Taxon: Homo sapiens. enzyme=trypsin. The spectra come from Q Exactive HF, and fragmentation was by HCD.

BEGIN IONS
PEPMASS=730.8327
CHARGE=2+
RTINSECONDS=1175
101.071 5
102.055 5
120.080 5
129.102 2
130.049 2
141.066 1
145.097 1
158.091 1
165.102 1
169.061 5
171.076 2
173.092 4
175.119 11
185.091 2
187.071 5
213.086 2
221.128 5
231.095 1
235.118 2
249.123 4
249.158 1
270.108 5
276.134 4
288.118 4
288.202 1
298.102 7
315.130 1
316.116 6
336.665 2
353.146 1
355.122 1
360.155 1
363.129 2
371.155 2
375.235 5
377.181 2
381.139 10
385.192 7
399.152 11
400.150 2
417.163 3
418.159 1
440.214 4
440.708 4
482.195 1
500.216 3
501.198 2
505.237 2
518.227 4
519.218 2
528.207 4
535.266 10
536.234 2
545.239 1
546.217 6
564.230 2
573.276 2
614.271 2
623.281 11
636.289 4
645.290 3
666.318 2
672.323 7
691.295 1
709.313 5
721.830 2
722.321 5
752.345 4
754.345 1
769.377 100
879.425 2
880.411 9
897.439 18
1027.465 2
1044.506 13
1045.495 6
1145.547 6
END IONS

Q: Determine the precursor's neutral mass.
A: 1459.651 Da [(m/z − 1.00728) × 2].

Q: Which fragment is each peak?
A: 769.377 y6, 897.439 y7, 1044.506 y8, 399.152 b4-H2O, 175.119 y1, 535.266 y4, 880.411 y7-NH3, 385.192 y6^2, 672.323 y5, 298.102 b3-H2O, 1145.547 y9, 546.217 b5-H2O, 316.116 b3, 375.235 y3, 120.080 Imm-F, 187.071 b2, 221.128 int TF-CO, 102.055 a1, 722.321 prec-NH3^2, 101.071 Imm-Q, 169.061 b2-H2O, 276.134 int FQ, 440.708 y7-NH3^2, 288.118 a3, 440.214 y7-H2O^2, 752.345 y6-NH3, 249.123 int TF, 417.163 b4, 721.830 prec-H2O^2, 213.086 int ET-H2O, 235.118 int PH, 377.181 int TFQ, 536.234 a5, 564.230 b5, 879.425 y7-H2O, 666.318 y11^2, 1027.465 y8-NH3, 573.276 y9^2, 288.202 y2, 231.095 int ET, 158.091 y1-NH3

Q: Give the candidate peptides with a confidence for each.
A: EGETFQPHC[Carbamidomethyl]SIR
Estimated confidence: 0.99